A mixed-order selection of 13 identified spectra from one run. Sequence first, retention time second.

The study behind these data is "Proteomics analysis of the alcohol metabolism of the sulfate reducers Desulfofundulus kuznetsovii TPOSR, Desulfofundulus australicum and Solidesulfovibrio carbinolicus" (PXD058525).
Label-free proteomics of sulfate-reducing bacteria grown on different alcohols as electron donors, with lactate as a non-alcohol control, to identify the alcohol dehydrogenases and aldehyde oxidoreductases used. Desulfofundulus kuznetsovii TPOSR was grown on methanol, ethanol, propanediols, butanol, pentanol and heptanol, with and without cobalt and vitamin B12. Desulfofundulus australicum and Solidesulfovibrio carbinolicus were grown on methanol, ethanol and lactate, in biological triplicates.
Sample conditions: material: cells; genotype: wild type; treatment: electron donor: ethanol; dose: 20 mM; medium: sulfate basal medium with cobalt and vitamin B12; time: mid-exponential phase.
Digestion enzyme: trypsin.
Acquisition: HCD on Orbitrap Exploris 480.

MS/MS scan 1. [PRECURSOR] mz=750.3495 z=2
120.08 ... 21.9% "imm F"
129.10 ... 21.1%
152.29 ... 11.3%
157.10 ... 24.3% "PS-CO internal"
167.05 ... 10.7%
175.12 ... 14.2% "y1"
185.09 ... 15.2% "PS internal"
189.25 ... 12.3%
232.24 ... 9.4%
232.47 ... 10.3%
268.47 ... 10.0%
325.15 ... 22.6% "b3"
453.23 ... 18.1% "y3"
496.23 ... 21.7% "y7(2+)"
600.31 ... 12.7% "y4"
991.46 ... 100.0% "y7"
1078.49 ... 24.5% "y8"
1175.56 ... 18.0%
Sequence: [Gln->pyro-Glu]-QVNPSPYMFFMR
Match probability: 99%
RT (min): 48.1

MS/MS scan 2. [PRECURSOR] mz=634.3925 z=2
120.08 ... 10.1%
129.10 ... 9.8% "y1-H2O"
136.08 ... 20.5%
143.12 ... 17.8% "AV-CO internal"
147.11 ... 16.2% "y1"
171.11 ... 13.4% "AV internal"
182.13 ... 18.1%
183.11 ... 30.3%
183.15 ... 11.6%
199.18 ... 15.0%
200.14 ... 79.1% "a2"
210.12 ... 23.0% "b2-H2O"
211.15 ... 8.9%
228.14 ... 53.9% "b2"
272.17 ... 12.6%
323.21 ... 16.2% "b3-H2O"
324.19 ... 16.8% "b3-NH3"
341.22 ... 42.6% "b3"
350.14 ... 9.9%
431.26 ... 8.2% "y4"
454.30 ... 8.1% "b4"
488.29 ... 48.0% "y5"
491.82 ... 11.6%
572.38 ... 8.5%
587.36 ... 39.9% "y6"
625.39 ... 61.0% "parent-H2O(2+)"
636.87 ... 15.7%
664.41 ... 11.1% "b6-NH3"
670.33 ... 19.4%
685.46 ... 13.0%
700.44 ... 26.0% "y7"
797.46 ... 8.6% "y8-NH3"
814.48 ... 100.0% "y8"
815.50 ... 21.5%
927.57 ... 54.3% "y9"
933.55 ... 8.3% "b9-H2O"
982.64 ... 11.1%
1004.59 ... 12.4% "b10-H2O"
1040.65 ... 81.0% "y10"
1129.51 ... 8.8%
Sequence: QVLINLVGNAVK
Match probability: 99%
RT (min): 30.6

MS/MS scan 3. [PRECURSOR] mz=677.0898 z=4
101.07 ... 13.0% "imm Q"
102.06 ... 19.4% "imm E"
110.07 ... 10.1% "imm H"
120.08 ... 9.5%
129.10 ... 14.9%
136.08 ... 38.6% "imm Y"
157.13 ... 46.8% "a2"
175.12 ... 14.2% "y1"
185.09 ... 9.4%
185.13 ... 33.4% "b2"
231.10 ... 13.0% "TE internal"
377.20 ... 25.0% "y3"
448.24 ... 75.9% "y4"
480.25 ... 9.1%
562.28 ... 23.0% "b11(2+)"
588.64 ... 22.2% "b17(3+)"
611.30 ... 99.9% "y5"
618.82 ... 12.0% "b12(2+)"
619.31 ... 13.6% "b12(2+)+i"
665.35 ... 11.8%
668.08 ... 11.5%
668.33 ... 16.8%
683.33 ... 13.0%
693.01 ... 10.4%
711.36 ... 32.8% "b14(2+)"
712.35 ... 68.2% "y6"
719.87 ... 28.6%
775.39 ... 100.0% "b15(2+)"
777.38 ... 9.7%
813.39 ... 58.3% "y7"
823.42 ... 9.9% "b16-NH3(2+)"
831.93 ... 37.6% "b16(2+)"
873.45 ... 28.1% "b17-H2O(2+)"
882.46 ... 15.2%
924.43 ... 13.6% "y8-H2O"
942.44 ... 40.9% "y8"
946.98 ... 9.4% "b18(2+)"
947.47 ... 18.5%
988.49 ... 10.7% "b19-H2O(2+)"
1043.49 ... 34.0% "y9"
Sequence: ALEEGKTEGAHIGQQLTETTYAMAR
Match probability: 99%
RT (min): 25.2

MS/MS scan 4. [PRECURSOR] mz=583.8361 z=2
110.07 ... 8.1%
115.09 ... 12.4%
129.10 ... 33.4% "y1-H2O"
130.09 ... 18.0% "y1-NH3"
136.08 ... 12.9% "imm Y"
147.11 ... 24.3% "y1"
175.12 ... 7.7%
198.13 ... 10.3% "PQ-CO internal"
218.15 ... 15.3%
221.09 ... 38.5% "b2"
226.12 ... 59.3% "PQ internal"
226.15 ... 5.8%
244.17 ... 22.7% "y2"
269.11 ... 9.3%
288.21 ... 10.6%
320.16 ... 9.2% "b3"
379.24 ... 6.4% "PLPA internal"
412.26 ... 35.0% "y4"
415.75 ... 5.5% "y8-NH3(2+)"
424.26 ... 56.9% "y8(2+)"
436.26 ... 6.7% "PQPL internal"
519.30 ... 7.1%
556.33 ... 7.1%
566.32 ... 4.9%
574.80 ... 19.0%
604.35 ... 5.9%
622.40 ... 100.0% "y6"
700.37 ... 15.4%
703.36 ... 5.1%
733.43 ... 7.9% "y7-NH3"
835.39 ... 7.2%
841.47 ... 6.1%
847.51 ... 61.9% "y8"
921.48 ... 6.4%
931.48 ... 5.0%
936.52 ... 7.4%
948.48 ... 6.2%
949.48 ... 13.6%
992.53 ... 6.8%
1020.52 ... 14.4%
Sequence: YGVPQPLPAPK
Match probability: 99%
RT (min): 21.2

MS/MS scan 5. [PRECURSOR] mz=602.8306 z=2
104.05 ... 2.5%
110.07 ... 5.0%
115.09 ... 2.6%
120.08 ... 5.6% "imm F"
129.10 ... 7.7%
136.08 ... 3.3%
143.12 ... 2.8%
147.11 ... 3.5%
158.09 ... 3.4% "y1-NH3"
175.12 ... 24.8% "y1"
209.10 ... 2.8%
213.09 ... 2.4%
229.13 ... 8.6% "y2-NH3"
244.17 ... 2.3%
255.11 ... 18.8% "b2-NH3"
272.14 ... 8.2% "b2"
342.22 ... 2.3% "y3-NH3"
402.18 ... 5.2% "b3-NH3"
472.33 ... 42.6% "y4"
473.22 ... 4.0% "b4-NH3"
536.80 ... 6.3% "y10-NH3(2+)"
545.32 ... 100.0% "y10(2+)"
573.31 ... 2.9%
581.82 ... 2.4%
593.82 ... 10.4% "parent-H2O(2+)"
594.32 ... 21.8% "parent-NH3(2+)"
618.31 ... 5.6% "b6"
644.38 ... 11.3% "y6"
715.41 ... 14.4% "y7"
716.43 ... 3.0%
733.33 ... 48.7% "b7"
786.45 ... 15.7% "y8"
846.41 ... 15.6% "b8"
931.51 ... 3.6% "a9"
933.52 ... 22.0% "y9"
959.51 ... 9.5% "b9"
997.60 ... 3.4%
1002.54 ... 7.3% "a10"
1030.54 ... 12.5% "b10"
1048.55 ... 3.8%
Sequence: DRFAAGDLLAR
Match probability: 99%
RT (min): 23.8

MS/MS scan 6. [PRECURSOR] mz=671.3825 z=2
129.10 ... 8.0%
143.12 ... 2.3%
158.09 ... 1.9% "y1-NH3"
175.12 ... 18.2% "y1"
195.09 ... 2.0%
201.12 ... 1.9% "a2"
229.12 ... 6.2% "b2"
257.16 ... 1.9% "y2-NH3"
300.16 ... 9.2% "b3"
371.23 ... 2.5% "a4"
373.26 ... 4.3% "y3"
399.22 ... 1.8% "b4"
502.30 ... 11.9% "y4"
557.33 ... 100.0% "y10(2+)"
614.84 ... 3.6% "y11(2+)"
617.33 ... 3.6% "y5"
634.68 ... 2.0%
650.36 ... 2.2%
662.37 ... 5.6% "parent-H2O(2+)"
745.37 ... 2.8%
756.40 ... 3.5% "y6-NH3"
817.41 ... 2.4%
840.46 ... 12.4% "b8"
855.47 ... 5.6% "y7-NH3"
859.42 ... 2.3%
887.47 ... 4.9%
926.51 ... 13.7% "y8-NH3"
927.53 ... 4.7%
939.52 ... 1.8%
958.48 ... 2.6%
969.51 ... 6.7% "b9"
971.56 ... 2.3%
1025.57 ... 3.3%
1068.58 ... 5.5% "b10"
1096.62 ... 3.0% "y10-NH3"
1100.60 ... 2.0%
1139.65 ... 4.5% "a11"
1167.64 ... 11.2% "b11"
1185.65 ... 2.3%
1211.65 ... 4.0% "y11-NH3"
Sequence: IDAVAVRDEVVR
Match probability: 99%
RT (min): 19.8

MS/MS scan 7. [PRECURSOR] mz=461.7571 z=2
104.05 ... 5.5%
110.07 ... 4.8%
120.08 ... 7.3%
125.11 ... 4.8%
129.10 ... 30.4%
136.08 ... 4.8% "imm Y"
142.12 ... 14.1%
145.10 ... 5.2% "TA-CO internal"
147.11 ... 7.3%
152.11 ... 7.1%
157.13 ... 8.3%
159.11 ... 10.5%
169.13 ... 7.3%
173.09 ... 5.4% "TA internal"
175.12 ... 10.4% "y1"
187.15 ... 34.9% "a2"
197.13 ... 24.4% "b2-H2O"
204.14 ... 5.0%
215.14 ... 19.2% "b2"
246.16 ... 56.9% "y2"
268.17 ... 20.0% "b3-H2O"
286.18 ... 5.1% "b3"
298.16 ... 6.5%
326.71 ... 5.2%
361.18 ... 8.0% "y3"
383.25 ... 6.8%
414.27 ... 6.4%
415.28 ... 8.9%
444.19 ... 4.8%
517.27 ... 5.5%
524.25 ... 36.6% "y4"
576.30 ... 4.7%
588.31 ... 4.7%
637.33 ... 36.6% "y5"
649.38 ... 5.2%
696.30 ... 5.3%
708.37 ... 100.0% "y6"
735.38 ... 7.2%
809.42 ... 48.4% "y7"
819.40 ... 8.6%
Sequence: LTALYDAR
Match probability: 99%
RT (min): 18.1

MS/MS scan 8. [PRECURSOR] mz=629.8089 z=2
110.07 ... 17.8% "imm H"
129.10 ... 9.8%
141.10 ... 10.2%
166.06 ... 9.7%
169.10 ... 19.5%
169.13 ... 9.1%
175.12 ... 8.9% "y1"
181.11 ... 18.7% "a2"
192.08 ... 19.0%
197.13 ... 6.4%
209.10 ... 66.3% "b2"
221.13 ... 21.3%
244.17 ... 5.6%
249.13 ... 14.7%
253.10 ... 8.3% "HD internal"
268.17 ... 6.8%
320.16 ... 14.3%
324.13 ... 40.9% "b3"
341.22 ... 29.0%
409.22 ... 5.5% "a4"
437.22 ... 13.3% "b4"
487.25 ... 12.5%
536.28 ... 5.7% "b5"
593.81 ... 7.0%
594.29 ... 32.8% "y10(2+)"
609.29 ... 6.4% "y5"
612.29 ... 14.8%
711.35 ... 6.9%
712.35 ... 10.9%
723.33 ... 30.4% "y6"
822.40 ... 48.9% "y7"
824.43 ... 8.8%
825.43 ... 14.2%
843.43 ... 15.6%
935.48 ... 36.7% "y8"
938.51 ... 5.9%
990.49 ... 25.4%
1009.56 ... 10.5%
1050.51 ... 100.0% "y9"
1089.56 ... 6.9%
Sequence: AHDIVNMTMAR
Match probability: 99%
Looks chimeric with: APVFGSDATAPPK (2+), giving 169.10 [b2], 244.17 [y2], 268.17 [b3], 341.22 [y3], 843.43 [y9], 990.49 [y10], 1089.56 [y11]
RT (min): 18.0

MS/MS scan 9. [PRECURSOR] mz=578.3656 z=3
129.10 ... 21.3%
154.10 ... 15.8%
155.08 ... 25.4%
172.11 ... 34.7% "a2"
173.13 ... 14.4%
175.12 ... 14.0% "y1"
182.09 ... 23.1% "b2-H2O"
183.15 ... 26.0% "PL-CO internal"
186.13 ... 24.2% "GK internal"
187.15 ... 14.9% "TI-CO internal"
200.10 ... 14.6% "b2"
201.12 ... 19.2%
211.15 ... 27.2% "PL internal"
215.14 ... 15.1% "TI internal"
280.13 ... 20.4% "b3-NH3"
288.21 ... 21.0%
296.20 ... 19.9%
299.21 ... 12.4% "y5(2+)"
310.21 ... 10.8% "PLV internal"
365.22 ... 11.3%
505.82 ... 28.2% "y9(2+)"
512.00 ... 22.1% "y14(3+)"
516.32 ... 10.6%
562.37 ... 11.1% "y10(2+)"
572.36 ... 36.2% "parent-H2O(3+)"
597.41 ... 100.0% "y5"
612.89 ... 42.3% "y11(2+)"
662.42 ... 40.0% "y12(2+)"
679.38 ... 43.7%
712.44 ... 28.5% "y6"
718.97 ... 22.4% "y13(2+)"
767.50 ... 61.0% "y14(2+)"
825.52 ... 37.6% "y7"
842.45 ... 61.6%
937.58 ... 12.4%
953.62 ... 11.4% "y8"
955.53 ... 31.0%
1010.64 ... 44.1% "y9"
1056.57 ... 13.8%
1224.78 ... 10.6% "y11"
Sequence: QAPLVTIGKLDPIIVR
Match probability: 99%
Looks chimeric with: VTIYYIDLR (2+), giving 201.12 [b2], 288.21 [y2], 516.32 [y4], 679.38 [y5], 842.45 [y6], 955.53 [y7]
RT (min): 32.6

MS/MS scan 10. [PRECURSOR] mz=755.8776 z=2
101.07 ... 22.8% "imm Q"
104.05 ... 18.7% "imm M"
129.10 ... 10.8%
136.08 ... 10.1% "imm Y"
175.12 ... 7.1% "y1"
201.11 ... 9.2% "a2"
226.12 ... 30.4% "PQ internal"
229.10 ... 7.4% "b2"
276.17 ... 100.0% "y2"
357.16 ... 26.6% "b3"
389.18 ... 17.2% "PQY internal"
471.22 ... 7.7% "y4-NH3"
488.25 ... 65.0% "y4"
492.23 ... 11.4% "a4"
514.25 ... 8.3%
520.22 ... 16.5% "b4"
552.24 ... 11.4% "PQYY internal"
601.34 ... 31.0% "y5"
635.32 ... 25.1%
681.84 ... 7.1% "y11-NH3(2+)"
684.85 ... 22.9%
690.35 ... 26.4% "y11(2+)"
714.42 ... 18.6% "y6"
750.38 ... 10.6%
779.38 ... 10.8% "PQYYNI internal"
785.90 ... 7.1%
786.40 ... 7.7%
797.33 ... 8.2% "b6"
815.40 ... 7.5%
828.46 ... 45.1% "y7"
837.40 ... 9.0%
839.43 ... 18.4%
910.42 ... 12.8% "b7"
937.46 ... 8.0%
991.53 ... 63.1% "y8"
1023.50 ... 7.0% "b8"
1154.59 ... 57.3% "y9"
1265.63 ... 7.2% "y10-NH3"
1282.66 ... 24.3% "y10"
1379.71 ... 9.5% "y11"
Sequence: MPQYYNIIPDTR
Match probability: 99%
RT (min): 30.1

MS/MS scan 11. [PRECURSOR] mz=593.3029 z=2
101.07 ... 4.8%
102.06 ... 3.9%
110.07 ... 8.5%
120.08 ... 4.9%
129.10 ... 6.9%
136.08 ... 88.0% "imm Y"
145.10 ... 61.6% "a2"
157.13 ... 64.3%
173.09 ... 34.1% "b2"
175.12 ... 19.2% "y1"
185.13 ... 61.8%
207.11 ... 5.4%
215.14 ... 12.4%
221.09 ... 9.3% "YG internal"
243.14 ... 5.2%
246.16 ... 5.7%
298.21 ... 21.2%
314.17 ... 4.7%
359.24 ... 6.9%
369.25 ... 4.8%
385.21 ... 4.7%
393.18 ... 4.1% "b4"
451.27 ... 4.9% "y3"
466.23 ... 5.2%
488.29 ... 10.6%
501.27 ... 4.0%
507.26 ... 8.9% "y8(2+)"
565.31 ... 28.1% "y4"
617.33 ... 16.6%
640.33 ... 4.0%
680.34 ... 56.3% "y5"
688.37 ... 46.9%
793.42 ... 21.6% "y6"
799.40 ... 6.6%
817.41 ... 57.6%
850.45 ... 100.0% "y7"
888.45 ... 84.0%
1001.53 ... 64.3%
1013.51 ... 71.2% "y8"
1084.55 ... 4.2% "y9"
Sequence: TAYGIDNYLR
Match probability: 99%
Looks chimeric with: AILAEAEEIAR (2+), giving 185.13 [b2], 246.16 [y2], 298.21 [b3], 359.24 [y3], 369.25 [b4], 488.29 [y4], 617.33 [y5], 688.37 [y6], 817.41 [y7], 888.45 [y8], 1001.53 [y9]
RT (min): 27.1

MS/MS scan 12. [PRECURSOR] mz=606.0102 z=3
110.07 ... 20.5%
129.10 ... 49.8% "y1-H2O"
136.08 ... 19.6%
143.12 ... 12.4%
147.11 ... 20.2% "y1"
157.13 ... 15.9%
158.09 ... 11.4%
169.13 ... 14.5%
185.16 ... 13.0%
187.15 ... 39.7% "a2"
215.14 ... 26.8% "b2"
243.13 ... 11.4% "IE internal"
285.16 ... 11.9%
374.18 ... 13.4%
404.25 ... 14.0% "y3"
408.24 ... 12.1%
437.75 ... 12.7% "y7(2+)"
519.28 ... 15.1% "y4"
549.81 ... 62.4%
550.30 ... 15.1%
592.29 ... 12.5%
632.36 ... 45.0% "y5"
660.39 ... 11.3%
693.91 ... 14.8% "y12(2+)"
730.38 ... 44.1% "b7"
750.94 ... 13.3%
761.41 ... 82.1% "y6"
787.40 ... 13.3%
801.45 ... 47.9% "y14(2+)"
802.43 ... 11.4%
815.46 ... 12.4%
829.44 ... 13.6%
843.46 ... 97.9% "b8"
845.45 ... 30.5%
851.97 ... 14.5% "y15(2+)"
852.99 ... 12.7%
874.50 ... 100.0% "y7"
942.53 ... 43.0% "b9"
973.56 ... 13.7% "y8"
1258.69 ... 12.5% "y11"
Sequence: LTTNKGDIVIELDKEK
Match probability: 99%
RT (min): 20.0

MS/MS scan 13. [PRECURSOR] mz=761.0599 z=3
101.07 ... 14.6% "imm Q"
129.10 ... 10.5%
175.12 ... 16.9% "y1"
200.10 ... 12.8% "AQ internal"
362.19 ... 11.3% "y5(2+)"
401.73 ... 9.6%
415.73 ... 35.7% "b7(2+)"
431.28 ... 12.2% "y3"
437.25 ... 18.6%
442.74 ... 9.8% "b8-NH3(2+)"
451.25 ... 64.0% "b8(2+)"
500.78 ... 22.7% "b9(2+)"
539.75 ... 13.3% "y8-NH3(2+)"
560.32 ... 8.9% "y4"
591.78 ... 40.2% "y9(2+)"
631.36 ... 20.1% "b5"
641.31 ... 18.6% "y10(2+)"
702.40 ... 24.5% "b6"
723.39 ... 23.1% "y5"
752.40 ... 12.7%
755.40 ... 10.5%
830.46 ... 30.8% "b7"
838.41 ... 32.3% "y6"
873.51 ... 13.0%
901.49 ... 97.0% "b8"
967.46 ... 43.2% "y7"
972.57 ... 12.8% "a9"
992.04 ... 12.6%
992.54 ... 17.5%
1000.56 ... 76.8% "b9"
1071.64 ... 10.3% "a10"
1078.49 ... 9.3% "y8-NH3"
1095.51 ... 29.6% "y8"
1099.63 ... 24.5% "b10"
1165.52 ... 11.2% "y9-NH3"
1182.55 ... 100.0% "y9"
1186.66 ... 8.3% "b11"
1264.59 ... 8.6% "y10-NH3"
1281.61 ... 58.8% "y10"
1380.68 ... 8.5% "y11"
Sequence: FRDLVAQAVVSQEDYEQKR
Match probability: 99%
RT (min): 24.6